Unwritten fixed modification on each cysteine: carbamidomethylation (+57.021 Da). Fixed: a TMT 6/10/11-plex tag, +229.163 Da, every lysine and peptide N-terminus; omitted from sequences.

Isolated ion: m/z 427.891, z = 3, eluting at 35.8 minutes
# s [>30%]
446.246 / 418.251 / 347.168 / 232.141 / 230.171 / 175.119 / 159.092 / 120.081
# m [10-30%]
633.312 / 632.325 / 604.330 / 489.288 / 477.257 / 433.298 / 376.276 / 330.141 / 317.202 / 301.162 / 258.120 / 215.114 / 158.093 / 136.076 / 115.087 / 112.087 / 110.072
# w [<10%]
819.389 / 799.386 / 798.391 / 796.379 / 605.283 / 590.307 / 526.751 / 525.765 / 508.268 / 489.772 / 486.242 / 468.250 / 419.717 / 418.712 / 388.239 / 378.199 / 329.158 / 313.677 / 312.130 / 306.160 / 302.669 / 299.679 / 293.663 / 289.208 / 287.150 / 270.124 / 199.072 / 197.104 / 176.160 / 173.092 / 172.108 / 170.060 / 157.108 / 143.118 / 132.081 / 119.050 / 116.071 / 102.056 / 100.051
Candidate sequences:
- SEWFRN[Deamidated]GR (prob. 99%)
Mods: deamidation on N6; Elemental formula: C54[13C]4H85N16[15N]O16; Matched intensity: 68%; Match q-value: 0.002; Protein match: Titin (Ttn, A2ASS6); Protein positions: 9663-9670; Species: Mus musculus; Precursor neutral mass: 1280.651 Da
Matched peaks: y1 (175.119) | y2 (232.141) | y3 (347.168) | y6++ (418.712) | b1 (317.202) | b2 (446.246) | b3 (632.325) | b5++ (468.250) | b6++ (525.765) | y1-H2O (157.108) | y1-NH3 (158.093) | y2-NH3 (215.114) | y3-H2O (329.158) | y3-NH3 (330.141) | y4-NH3 (486.242) | y5-NH3 (633.312) | y6-NH3 (819.389) | a1 (289.208) | a2 (418.251) | a3 (604.330) | int(WFRN[Deamidated]) (605.283) | immonium E (102.056) | immonium R-NH3 (112.087) | immonium F (120.081) | immonium W (159.092) | intact tag (230.171)

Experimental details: The sample was obtained from Mus musculus. Sample details: material: skeletal muscle. Digest: trypsin. The instrument in this experiment was Q Exactive HF.